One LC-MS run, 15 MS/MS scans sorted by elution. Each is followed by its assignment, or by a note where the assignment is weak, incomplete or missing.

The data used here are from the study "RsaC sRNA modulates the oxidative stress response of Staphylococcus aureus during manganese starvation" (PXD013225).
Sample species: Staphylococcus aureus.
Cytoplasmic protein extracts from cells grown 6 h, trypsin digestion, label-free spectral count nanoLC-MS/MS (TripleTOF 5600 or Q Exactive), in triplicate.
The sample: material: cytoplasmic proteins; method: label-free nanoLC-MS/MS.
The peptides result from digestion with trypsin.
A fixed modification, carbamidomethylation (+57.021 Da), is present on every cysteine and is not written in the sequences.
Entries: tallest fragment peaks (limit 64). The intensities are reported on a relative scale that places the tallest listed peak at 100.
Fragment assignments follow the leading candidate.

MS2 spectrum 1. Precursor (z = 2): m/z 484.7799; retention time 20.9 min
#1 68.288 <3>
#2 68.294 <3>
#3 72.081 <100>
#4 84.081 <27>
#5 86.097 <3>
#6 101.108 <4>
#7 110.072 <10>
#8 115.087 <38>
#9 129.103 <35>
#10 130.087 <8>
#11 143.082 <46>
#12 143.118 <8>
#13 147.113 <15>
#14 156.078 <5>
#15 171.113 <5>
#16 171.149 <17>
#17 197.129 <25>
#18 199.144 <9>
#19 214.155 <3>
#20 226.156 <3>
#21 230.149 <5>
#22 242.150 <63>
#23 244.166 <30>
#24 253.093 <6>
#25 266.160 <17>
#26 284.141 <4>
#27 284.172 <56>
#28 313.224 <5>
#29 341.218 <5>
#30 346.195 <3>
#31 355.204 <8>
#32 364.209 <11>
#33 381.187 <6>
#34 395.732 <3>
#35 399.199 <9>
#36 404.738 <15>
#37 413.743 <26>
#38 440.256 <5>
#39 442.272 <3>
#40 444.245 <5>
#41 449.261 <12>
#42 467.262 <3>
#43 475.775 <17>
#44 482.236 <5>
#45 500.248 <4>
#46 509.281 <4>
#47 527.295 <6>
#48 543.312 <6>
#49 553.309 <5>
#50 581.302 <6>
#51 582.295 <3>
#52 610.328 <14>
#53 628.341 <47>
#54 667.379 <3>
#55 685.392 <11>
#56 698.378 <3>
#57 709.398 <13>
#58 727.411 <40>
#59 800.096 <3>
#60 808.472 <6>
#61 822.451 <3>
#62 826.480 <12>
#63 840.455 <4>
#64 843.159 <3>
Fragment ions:
147.113  y1+ +K
284.172  y2+ +H
399.199  y3+ +D
527.295  y4+ +K
628.341  y5+ +T
727.411  y6+ +V
364.209  y6++
826.480  y7+ +V
413.743  y7++
449.261  y8++ +A
143.082  b2+ +AA
242.150  b3+ +V
341.218  b4+ +V
685.392  b7+ +TKD
822.451  b8+ +H
129.103  y1-H2O+
130.087  y1-NH3+
266.160  y2-H2O+
381.187  y3-H2O+
509.281  y4-H2O+
610.328  y5-H2O+
709.398  y6-H2O+
355.204  y6-H2O++
808.472  y7-H2O+
404.738  y7-H2O++
440.256  y8-H2O++
667.379  b7-H2O+
115.087  a2+
214.155  a3+
313.224  a4+
475.775  p-H2O++
143.118  int(AV-CO)
171.113  int(AV)
171.149  int(VV-CO)
199.144  int(VV)
230.149  int(TK)
253.093  int(DH)
444.245  int(VTKD)
482.236  int(TKDH)
72.081  Imm-V
84.081  Imm-K-NH3
101.108  Imm-K
110.072  Imm-H
Assignment: AAVVTKDHK (99%)

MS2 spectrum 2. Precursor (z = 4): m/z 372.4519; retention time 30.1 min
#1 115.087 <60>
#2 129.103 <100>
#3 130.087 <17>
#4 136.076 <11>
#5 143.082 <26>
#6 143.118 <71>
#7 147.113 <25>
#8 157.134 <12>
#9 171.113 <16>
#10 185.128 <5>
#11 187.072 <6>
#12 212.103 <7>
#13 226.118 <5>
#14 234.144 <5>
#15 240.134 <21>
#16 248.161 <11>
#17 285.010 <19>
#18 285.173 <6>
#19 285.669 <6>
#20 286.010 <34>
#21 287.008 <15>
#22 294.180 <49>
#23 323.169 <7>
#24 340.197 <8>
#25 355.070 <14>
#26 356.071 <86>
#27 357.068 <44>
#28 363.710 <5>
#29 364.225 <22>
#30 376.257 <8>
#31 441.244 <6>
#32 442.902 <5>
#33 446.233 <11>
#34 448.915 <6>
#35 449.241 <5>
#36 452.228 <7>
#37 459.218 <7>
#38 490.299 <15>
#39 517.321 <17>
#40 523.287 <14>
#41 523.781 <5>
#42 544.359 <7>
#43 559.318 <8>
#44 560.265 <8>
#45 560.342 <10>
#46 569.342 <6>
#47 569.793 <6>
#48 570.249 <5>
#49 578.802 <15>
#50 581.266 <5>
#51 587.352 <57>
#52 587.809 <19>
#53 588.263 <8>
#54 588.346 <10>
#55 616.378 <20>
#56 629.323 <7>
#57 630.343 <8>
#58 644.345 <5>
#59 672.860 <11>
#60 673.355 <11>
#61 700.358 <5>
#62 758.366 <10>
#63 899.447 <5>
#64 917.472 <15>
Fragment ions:
147.113  y1+ +K
248.161  y2+ +T
376.257  y3+ +K
490.299  y4+ +N
587.352  y5+ +P
294.180  y5++
917.472  y9+
523.287  y10++ +K
587.809  y11++ +E
644.345  y12++ +I
672.860  y13++ +G
143.082  b2+ +AA
285.669  b6++
129.103  y1-H2O+
130.087  y1-NH3+
569.342  y5-H2O+
285.173  y5-H2O++
578.802  y11-H2O++
115.087  a2+
340.197  int(PNK)
441.244  int(PNKT)
Assignment: AAGIEKGSGEPNKTK (99%)

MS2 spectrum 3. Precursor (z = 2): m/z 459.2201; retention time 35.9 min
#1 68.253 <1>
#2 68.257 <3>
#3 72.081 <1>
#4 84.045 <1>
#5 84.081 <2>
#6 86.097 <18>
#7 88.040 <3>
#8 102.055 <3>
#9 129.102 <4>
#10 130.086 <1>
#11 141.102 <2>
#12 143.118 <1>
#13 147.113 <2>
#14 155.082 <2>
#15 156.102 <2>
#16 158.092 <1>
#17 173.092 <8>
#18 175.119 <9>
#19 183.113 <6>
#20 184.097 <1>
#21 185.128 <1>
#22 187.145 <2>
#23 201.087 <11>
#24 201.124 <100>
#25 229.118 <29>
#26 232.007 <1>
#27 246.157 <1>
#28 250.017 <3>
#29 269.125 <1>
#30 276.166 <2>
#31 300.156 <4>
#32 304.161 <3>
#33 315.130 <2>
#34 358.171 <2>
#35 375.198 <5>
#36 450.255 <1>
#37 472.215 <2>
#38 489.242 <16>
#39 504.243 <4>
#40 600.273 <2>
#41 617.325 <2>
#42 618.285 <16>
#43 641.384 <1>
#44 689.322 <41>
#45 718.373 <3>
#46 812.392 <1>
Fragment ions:
175.119  y1+ +R
304.161  y2+ +E
375.198  y3+ +A
489.242  y4+ +N
618.285  y5+ +E
689.322  y6+ +A
229.118  b2+ +DL
300.156  b3+ +A
158.092  y1-NH3+
358.171  y3-NH3+
472.215  y4-NH3+
600.273  y5-H2O+
88.040  a1+
201.124  a2+
173.092  int(AE-CO)
185.128  int(LA)
201.087  int(AE)
315.130  int(AEN)
84.045  Imm-E-H2O
86.097  Imm-L/I
102.055  Imm-E
Assignment: DLAENAER (99%)

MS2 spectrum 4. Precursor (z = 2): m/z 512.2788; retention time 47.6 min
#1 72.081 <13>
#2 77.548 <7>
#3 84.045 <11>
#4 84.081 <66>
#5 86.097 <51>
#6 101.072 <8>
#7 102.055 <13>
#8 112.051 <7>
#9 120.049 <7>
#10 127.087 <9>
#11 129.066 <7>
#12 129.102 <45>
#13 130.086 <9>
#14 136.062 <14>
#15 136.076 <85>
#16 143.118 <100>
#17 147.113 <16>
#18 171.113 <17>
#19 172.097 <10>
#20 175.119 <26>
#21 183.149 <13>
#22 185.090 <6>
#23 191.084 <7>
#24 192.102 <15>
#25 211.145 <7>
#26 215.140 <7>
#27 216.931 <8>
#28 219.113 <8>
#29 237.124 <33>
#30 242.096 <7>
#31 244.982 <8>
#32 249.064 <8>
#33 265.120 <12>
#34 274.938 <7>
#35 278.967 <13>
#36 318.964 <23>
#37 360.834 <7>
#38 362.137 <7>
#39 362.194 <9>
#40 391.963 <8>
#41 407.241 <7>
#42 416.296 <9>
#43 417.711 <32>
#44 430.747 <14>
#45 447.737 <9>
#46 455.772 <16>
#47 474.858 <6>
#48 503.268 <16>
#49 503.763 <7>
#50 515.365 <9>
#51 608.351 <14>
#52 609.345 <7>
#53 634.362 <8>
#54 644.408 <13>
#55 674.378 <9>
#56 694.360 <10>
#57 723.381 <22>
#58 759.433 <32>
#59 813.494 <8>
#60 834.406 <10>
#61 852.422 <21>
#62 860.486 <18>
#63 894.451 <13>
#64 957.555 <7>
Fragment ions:
147.113  y1+ +K
416.296  y3+ +IR
515.365  y4+ +V
644.408  y5+ +E
759.433  y6+ +D
860.486  y7+ +T
430.747  y7++
265.120  b2+ +YT
129.102  y1-H2O+
130.086  y1-NH3+
362.137  b3-H2O+
237.124  a2+
503.268  p-H2O++
503.763  p-NH3++
72.081  Imm-V
84.045  Imm-E-H2O
84.081  Imm-K-NH3
86.097  Imm-L/I
102.055  Imm-E
136.076  Imm-Y
Assignment: YTDEVIRK (99%)

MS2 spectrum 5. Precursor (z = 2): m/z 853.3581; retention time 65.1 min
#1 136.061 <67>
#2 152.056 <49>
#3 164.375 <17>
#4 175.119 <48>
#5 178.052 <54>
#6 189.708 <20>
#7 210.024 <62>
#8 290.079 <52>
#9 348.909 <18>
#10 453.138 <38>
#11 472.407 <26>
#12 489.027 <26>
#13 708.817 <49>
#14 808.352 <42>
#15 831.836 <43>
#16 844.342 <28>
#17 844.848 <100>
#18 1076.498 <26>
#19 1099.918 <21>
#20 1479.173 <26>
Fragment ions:
175.119  y1+ +R
708.817  y11++
290.079  b2+ +CE
453.138  b3+ +Y
1076.498  y9-NH3+
844.342  p-H2O++
844.848  p-NH3++
Assignment: CEYCTTGRETLCR (90%)

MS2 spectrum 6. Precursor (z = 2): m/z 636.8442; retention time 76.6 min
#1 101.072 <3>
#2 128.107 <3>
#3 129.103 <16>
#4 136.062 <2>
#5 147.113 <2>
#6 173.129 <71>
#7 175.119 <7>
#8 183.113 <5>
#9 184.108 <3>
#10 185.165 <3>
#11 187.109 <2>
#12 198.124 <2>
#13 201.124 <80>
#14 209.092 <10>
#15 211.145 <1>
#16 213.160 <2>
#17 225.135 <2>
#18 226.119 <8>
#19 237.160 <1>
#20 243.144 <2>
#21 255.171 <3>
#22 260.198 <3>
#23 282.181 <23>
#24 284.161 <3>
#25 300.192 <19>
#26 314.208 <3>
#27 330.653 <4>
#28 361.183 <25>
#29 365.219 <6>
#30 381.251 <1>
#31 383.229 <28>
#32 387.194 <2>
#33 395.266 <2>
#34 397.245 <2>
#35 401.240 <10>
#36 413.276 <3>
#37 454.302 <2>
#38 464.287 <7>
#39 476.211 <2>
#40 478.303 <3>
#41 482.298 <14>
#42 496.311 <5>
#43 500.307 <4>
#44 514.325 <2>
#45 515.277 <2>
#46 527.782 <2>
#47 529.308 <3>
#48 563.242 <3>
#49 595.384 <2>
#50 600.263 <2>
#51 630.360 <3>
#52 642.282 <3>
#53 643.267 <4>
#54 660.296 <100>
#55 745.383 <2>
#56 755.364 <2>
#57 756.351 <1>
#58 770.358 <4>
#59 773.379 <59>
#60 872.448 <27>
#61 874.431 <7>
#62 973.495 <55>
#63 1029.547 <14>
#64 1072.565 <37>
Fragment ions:
175.119  y1+ +R
529.308  y5+
630.360  y6+ +T
745.383  y7+ +D
874.431  y8+ +E
973.495  y9+ +V
187.109  b2+ +VS
300.192  b3+ +I
282.181  b3-H2O+
381.251  b4-H2O+
Assignment: VSIVEDTPGVTR (99%)

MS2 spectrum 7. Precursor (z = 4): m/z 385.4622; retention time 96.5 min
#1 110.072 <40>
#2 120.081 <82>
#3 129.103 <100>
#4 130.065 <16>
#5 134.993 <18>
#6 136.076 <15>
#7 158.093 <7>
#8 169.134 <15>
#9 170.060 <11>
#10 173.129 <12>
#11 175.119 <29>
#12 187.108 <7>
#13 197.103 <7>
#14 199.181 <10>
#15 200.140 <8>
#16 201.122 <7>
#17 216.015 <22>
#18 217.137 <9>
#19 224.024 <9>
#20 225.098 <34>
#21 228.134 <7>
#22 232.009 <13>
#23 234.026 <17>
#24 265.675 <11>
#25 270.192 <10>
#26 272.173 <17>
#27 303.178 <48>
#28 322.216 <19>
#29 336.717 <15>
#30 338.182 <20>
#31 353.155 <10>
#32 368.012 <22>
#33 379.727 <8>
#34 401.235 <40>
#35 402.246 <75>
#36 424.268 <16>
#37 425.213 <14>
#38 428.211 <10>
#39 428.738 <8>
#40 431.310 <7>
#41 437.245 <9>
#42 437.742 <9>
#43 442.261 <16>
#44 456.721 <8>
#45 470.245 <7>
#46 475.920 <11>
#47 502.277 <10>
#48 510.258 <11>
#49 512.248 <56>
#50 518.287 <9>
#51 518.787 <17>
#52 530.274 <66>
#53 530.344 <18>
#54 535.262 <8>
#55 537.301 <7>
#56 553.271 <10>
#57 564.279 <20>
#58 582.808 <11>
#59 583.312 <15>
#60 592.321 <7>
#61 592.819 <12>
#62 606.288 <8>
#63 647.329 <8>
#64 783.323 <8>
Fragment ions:
175.119  y1+ +R
303.178  y3+ +GA
402.246  y4+ +V
530.344  y5+ +K
265.675  y5++
322.216  y6++ +L
379.727  y7++ +D
437.245  y8++ +D
537.301  y10++ +SI
475.920  y13+++ +SHQ
201.122  b2+ +LS
338.182  b3+ +H
553.271  b5+ +QS
158.093  y1-NH3+
592.321  y11-H2O++
592.819  y11-NH3++
535.262  b5-H2O+
173.129  a2+
228.134  int(VGA)
353.155  int(SHQ)
110.072  Imm-H
Assignment: LSHQSIDDLKVGAR (99%)

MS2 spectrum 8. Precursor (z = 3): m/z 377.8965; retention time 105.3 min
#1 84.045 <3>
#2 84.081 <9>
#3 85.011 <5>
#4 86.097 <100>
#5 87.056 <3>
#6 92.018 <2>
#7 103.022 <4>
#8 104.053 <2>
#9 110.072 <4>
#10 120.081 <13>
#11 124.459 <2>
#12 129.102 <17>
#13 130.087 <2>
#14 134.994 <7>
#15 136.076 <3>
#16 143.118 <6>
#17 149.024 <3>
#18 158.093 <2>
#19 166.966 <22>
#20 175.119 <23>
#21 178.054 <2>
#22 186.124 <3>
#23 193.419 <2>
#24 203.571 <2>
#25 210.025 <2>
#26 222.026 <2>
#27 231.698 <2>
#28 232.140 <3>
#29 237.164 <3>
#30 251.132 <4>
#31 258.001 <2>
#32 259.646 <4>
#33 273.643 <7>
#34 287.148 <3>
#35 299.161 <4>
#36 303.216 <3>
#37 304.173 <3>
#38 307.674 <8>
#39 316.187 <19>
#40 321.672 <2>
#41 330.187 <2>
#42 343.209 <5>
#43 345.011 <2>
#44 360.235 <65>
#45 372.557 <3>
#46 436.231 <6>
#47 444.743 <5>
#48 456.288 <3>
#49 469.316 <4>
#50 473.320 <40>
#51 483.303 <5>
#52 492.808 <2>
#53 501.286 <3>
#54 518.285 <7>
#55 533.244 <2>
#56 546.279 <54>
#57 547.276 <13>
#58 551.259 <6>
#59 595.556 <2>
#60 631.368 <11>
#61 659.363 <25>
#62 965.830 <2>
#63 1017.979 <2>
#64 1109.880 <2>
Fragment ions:
175.119  y1+ +R
303.216  y2+ +K
360.235  y3+ +G
473.320  y4+ +L
237.164  y4++
492.808  y8++
546.279  b4+
273.643  b4++
659.363  b5+ +L
330.187  b5++
158.093  y1-NH3+
343.209  y3-NH3+
287.148  b2-NH3+
321.672  b5-NH3++
518.285  a4+
631.368  a5+
186.124  int(GK)
84.045  Imm-Q-NH3
84.081  Imm-K-NH3
86.097  Imm-L/I
87.056  Imm-N
120.081  Imm-F
Assignment: FRQNLLGKR (99%)

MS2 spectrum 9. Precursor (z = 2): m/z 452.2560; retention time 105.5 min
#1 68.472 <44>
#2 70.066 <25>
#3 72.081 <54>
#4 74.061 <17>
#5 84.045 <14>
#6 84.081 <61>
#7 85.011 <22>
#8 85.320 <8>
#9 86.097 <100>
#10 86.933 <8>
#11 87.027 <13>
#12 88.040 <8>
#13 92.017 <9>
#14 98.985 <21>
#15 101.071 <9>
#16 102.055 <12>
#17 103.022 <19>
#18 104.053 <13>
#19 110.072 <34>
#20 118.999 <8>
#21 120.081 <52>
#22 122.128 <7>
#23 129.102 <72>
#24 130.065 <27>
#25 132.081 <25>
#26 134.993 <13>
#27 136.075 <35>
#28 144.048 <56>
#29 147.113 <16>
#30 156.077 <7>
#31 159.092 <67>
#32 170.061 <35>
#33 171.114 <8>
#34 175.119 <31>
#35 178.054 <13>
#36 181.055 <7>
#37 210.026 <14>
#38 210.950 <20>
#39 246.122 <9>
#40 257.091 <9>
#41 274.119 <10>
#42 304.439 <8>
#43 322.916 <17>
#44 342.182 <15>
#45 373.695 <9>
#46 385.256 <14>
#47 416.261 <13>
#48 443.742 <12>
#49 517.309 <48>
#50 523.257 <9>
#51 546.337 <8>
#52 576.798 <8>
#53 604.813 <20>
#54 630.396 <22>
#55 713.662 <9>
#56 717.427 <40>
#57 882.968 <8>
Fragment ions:
175.119  y1+ +R
416.261  y3+ +QI
517.309  y4+ +T
630.396  y5+ +I
717.427  y6+ +S
274.119  b2+ +WS
246.122  a2+
443.742  p-NH3++
74.061  Imm-T
84.045  Imm-Q-NH3
86.097  Imm-L/I
101.071  Imm-Q
159.092  Imm-W
Assignment: WSITQIR (50%); else WSITQLR (50%)

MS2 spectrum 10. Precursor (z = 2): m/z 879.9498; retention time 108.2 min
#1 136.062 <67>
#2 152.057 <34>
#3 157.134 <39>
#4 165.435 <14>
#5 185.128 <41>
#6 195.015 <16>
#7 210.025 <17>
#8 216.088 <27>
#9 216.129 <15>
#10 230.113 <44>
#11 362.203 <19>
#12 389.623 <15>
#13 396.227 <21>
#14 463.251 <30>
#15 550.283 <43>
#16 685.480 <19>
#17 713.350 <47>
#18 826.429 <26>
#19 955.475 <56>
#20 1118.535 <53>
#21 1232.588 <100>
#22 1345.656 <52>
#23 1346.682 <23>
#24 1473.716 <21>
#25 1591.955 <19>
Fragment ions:
362.203  y4+
463.251  y5+ +T
550.283  y6+ +S
713.350  y7+ +Y
826.429  y8+ +L
955.475  y9+ +E
1118.535  y10+ +Y
1232.588  y11+ +N
1345.656  y12+ +L
1473.716  y13+ +Q
185.128  b2+ +AL
396.227  b4-H2O+
157.134  a2+
230.113  int(TQ)
Assignment: ALTQLNYELYSTGGTK (99%)

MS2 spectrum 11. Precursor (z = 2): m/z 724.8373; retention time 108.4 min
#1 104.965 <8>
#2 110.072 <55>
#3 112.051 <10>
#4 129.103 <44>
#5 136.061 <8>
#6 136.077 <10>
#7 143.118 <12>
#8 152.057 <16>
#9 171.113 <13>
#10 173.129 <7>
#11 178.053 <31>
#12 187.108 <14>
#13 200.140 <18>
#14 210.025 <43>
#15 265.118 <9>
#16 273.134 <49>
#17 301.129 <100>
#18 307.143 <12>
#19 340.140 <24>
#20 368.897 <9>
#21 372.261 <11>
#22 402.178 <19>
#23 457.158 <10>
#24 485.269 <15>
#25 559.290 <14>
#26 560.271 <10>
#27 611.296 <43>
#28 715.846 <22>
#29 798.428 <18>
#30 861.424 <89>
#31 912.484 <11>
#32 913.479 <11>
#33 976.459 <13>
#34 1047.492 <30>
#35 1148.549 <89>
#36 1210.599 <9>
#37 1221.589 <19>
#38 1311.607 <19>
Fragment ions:
861.424  y9+
1047.492  y10+ +W
1148.549  y11+ +T
1311.607  y12+ +Y
301.129  b2+ +HY
402.178  b3+ +T
273.134  a2+
265.118  int(YT)
110.072  Imm-H
136.077  Imm-Y
Assignment: HYTWPTASAAMGR (90%)

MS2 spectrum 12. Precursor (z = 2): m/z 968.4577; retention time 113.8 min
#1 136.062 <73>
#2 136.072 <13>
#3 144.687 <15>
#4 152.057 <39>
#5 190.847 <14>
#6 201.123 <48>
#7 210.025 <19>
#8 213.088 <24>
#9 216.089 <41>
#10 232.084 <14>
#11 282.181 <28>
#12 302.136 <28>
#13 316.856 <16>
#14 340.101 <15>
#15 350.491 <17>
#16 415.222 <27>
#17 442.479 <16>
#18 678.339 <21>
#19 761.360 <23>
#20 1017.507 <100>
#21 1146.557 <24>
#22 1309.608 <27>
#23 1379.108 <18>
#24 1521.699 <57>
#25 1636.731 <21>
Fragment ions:
678.339  y6+
1017.507  y9+ +PEI
1146.557  y10+ +E
1309.608  y11+ +Y
1521.699  y13+ +PD
761.360  y13++
1636.731  y14+ +D
201.123  b2+ +IS
415.222  b4+ +VD
282.181  b3-H2O+
213.088  int(DP)
302.136  int(SVD)
Assignment: ISVDPDYEPEISIEDSK (90%)

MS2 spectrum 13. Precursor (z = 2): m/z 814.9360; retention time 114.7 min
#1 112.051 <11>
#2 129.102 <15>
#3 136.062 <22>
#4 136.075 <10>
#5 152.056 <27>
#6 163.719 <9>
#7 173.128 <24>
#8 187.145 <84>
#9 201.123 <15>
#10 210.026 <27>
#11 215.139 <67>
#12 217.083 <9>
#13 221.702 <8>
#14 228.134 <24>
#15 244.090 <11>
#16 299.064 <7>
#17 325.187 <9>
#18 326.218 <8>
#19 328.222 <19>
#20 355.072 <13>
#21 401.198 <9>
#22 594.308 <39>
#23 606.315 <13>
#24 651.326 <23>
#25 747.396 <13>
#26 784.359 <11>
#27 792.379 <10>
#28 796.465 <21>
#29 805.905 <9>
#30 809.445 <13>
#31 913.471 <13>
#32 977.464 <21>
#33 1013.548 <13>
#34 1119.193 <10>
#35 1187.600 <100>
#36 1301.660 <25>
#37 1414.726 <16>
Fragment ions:
606.315  y5+
792.379  y6+ +W
977.464  y8+ +NA
1187.600  y10+ +PI
594.308  y10++
1301.660  y11+ +N
651.326  y11++
1414.726  y12+ +L
215.139  b2+ +TI
328.222  b3+ +L
129.102  y1-H2O+
187.145  a2+
228.134  int(LN)
325.187  int(LNP)
Assignment: TILNPINAWSDKEK (90%)

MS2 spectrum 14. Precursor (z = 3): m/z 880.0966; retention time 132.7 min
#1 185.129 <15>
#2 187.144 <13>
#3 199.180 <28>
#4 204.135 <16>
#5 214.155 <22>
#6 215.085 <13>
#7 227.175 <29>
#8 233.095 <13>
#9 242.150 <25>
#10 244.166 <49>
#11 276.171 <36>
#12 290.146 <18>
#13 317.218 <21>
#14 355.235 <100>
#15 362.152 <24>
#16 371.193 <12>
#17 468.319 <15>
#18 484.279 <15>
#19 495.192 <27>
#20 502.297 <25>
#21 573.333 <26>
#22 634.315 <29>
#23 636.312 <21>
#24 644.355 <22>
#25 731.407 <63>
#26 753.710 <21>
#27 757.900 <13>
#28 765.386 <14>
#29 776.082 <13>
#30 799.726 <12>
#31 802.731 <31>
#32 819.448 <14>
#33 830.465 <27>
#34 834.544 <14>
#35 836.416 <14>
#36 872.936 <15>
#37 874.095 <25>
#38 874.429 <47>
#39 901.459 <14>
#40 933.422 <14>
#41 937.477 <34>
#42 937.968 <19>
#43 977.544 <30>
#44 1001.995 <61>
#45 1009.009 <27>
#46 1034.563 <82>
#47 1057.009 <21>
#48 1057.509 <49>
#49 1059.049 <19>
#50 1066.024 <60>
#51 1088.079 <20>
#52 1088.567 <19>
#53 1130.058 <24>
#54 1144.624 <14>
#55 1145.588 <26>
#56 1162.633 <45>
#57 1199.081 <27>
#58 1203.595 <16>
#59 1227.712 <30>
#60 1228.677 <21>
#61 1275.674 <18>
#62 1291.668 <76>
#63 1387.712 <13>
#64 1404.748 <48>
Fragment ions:
290.146  y2+ +DR
634.315  y5+ +SKE
933.422  y8+ +PSD
765.386  y13++
872.936  y15++ +NT
937.477  y16++ +E
1001.995  y17++ +E
1066.024  y18++ +Q
1130.058  y19++ +K
753.710  y19+++
1203.595  y20++ +F
802.731  y20+++
836.416  y21+++ +T
233.095  b2+ +MT
636.312  b5+ +FKQ
1057.009  y18-H2O++
1057.509  y18-NH3++
215.085  b2-H2O+
362.152  b3-H2O+
874.095  p-H2O+++
874.429  p-NH3+++
Assignment: MTFKQEENTIEVVRPSDSKEDR (90%)

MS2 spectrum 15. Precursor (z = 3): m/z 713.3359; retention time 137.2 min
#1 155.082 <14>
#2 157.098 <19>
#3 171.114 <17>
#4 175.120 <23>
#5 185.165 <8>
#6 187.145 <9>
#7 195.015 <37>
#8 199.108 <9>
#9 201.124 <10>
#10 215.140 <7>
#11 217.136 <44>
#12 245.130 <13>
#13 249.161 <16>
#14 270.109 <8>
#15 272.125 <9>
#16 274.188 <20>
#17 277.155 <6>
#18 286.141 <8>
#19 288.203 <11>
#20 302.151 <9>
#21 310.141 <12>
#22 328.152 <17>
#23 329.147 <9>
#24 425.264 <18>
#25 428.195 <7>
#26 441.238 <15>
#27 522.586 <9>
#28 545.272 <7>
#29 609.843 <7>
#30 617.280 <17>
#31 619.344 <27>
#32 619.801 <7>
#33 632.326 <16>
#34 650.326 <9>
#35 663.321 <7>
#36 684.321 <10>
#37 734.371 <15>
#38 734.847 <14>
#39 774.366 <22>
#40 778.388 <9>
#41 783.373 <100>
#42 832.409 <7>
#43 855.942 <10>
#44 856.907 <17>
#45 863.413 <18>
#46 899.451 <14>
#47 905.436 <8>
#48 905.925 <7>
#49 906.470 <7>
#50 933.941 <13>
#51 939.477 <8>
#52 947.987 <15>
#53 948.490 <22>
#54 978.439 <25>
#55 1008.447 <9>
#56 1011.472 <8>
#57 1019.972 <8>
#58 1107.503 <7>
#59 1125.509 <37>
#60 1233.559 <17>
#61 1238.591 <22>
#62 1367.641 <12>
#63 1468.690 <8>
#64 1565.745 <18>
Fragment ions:
175.120  y1+ +R
288.203  y2+ +I
425.264  y3+ +H
619.344  y5+ +GH
734.371  y6+ +D
863.413  y7+ +E
978.439  y8+ +D
1125.509  y9+ +F
1238.591  y10+ +L
619.801  y10++
1367.641  y11+ +E
684.321  y11++
1468.690  y12+ +T
734.847  y12++
1565.745  y13+ +P
783.373  y13++
856.907  y14++ +F
905.436  y15++ +P
933.941  y16++ +G
1019.972  y18++ +GD
157.098  b2+ +VG
272.125  b3+ +D
329.147  b4+ +G
1107.503  y9-H2O+
774.366  y13-H2O++
155.082  int(GP)
171.114  int(PT-CO)
199.108  int(PT)
217.136  int(PF-CO)
245.130  int(PF)
270.109  int(DGP)
302.151  int(GPF)
310.141  int(PTE-H2O)
328.152  int(PTE)
441.238  int(PTEL)
Assignment: VGDGPFPTELFDEDGHHIR (99%)